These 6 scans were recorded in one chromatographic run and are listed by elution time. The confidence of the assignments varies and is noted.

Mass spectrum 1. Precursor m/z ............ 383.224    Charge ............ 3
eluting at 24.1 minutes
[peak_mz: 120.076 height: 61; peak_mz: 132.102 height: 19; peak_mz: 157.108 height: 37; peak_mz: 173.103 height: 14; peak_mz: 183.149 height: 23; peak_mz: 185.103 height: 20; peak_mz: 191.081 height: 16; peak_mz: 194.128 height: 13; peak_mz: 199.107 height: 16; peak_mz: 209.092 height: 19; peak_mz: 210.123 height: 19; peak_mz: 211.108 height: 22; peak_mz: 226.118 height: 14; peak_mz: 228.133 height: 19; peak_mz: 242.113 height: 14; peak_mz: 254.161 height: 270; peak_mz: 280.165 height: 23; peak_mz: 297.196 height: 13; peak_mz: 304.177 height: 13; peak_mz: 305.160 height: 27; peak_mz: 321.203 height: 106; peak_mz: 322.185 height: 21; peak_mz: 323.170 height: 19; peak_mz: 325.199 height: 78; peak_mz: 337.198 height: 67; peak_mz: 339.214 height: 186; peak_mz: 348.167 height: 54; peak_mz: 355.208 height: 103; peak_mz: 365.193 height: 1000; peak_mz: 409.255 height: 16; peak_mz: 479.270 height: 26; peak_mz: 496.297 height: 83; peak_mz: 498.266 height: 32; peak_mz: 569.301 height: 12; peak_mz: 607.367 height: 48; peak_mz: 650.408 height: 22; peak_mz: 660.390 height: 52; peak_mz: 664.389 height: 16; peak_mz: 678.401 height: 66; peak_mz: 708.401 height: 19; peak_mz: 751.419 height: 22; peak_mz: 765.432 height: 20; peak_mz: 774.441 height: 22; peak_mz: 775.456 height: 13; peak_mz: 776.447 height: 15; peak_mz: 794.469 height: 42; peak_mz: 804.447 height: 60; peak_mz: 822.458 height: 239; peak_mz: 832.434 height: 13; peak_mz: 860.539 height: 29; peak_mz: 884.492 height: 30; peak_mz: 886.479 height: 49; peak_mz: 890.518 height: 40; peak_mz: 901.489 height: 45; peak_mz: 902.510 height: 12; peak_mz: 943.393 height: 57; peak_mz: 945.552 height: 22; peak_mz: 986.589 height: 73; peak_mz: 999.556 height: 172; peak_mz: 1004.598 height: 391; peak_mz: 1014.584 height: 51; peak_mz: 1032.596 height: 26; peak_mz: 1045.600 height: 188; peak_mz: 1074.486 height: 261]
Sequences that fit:
1) RPAPGKASGPLP, 98%
Monoisotopic mass: 1146.6509 Da
Share of listed intensity explained: 33%
Species: Homo sapiens
Stretches of unproven order: R1-P2, P4-G5, P10-L11
Labelled peaks: 226.118: int APG | 242.113: int SGP | 254.161: b(2) | 323.170: int PAPG | 325.199: b(3) | 479.270: b(5) | 498.266: int PGKASG | 607.367: b(6) | 650.408: a(7) | 660.390: b(7)-H2O | 678.401: b(7) | 708.401: y(8)-H2O | 765.432: b(8) | 804.447: b(9)-H2O | 822.458: b(9) | 901.489: b(10)-H2O | 1004.598: a(11) | 1014.584: b(11)-H2O | 1032.596: b(11)

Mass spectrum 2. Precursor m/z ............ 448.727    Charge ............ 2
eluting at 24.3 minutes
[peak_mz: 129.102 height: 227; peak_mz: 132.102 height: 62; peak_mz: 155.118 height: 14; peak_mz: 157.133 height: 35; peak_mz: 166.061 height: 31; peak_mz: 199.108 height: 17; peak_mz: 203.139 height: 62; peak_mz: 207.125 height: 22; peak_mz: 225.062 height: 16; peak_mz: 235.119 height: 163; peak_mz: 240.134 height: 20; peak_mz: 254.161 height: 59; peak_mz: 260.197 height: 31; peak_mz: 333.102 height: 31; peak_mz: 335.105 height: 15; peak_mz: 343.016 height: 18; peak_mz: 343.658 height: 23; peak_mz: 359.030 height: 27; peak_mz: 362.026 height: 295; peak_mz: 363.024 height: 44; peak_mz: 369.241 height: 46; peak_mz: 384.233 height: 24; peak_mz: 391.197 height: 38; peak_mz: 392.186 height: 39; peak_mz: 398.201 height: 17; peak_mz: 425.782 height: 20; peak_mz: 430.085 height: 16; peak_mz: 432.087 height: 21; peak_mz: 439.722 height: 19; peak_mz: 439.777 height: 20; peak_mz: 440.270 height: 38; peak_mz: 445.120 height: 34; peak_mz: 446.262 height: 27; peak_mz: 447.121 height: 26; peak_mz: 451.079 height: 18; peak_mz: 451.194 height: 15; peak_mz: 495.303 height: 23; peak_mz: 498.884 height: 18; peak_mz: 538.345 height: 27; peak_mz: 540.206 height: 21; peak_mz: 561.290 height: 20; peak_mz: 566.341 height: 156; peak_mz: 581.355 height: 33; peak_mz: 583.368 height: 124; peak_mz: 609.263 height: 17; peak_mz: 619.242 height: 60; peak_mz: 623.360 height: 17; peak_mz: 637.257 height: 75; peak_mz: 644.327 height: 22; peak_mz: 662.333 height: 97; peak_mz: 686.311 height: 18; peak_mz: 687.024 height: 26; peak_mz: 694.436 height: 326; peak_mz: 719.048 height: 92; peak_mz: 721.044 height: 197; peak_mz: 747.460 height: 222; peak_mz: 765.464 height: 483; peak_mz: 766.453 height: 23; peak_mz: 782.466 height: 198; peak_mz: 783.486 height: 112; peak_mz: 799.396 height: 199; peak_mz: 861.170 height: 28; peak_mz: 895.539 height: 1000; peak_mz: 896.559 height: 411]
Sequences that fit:
1) PHTDGEKL, 90%
Monoisotopic mass: 895.4399 Da
Share of listed intensity explained: 15%
Species: Homo sapiens
Stretches of unproven order: G5-E6
Labelled peaks: 132.102: y(1) | 207.125: a(2) | 235.119: b(2) | 260.197: y(2) | 391.197: y(7)-H2O++ | 439.722: prec-H2O++ | 446.262: y(4) | 451.194: b(4) | 561.290: y(5) | 609.263: a(6) | 619.242: b(6)-H2O | 637.257: b(6) | 644.327: y(6)-H2O | 662.333: y(6) | 799.396: y(7)

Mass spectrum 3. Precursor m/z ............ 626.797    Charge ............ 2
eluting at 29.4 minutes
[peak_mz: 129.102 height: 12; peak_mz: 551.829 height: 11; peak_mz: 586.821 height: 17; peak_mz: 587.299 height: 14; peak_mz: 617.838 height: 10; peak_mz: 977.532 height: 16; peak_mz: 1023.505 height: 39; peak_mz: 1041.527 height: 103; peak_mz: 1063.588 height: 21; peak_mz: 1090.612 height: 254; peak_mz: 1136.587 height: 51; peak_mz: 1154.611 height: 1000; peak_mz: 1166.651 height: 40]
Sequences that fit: no reliable match

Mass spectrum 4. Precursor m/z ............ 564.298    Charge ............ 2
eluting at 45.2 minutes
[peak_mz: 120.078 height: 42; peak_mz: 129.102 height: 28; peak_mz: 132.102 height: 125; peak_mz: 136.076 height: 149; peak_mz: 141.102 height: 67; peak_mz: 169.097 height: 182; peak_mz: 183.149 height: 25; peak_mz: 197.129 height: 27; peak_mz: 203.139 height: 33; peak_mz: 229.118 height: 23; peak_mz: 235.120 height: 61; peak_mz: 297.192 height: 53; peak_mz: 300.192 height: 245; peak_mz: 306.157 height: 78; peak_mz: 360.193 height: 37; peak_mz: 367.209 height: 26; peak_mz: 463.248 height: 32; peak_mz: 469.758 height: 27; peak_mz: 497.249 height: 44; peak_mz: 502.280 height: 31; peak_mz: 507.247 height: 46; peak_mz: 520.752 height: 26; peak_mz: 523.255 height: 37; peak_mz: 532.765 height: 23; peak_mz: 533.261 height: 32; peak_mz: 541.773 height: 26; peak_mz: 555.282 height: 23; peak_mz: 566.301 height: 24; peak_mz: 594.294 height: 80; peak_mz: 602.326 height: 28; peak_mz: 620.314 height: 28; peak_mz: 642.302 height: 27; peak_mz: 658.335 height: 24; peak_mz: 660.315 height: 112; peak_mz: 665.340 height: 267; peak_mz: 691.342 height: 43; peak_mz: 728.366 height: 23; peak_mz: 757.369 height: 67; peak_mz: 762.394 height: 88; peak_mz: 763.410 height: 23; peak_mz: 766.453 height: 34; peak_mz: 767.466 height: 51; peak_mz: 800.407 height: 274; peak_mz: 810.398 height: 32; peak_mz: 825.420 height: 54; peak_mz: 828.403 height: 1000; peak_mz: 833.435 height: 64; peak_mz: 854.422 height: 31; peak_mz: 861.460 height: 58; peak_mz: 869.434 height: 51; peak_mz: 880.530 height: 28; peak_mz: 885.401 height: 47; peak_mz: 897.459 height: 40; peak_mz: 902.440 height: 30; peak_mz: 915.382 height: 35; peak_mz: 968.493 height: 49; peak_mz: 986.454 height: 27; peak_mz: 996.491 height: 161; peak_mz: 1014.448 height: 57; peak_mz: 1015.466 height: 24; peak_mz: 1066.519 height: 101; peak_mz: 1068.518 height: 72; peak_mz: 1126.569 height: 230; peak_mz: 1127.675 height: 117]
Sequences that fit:
1) APHPVYYPAL, 98%
Monoisotopic mass: 1126.5811 Da
Share of listed intensity explained: 60%
Species: Homo sapiens
Stretches of unproven order: A1-P2, P4-V5
Labelled peaks: 132.102: y(1) | 136.076: immonium Y | 141.102: a(2) | 169.097: b(2) | 197.129: int PV | 203.139: y(2) | 235.120: int PH | 300.192: y(3) | 306.157: b(3) | 360.193: int PVY | 497.249: int HPVY | 502.280: b(5) | 523.255: int PVYY | 665.340: b(6) | 691.342: int PVYYPA | 757.369: int PHPVYY | 800.407: a(7) | 810.398: b(7)-H2O | 828.403: b(7) | 968.493: a(9) | 996.491: b(9)

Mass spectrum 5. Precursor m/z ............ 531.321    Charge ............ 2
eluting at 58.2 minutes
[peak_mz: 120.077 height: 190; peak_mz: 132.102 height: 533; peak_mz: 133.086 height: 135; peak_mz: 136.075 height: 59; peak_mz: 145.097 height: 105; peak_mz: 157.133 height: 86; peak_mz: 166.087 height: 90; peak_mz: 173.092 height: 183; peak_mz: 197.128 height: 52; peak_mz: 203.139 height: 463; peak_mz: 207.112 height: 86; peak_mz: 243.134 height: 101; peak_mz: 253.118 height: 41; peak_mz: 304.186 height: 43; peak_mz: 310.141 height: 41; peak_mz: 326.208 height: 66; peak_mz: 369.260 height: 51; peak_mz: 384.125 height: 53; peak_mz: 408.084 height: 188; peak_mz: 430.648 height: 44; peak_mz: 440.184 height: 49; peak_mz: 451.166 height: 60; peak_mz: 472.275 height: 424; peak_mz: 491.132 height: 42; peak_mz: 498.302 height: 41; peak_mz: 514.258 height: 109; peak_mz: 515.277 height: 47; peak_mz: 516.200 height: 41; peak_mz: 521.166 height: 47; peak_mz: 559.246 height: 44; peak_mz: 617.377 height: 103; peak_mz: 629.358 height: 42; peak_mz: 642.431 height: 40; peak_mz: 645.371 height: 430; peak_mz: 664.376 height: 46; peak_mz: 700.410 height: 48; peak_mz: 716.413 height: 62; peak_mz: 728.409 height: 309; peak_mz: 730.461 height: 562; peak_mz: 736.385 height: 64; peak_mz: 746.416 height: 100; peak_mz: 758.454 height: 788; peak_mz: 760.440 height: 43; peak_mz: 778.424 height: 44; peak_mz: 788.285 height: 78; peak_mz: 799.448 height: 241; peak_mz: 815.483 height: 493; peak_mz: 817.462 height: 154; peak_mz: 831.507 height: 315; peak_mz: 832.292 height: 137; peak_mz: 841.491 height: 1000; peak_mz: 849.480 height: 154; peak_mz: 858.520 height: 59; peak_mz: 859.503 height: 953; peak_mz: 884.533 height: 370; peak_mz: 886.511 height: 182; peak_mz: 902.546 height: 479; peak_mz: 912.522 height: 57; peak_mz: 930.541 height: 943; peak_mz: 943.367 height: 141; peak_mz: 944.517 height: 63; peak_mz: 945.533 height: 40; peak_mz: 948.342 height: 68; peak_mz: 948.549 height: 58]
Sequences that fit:
1) IVREFLTAL, 99%
Monoisotopic mass: 1060.6281 Da
Share of listed intensity explained: 60%
Species: Homo sapiens
Stretches of unproven order: none
Labelled peaks: 132.102: y(1) | 145.097: int TA-CO | 173.092: int TA | 203.139: y(2) | 304.186: y(3) | 369.260: b(3) | 498.302: b(4) | 617.377: a(5) | 645.371: b(5) | 730.461: a(6) | 758.454: b(6) | 831.507: a(7) | 841.491: b(7)-H2O | 849.480: y(7) | 859.503: b(7) | 902.546: a(8) | 912.522: b(8)-H2O | 930.541: b(8) | 948.549: y(8)

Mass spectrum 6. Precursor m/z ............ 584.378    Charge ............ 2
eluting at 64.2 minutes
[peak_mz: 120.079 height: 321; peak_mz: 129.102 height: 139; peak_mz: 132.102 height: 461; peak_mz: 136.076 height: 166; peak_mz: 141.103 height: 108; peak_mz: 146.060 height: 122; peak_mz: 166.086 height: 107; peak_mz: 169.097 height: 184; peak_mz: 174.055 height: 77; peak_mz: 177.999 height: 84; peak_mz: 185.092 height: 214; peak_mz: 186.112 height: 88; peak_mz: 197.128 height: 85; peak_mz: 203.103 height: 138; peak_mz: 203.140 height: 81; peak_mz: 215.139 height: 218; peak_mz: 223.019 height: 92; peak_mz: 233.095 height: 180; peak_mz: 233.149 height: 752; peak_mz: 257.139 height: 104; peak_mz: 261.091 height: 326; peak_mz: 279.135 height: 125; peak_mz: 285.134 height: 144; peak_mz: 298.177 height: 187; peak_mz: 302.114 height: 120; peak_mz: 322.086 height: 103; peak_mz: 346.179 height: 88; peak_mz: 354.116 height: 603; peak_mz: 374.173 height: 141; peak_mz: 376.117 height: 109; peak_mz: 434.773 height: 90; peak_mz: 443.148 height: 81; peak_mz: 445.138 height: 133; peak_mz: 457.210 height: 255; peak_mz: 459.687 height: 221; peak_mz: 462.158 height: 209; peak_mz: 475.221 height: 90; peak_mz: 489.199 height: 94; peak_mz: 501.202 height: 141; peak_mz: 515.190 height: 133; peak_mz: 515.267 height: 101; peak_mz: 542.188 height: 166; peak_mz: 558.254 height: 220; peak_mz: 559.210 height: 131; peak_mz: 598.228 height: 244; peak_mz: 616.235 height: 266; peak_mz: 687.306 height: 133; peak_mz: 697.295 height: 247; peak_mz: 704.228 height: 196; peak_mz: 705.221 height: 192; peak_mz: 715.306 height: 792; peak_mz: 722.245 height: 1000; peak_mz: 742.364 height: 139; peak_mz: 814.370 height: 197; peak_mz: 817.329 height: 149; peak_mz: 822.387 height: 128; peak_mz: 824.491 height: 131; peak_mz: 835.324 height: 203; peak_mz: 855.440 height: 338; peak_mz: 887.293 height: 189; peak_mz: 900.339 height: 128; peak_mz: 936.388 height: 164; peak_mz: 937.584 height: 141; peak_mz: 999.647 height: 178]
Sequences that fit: not identified

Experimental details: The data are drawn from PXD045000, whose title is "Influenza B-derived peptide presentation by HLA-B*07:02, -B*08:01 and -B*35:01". The specimen is from Homo sapiens. The study identifies influenza B virus peptides presented by HLA-B*07:02, -B*08:01 and -B*35:01, using C1R B-lymphoblastoid cells transfected with each allele, infected with influenza B or left uninfected, and profiling HLA class I immunopeptidomes. This deposit holds the uninfected C1R.B*07:02 and C1R.B*35:01 samples, each split into 9 peptide fraction pools. Sample conditions: strain: C1R.B*07:02; material: B-lymphoblastoid cells; genotype: transfected with HLA-B*07:02; treatment: uninfected; extract: HLA class I peptides immunopurified with W6/32 antibody; fraction: pool 9. Sample preparation did not include digestion with a protease. The peptides were measured on Q Exactive.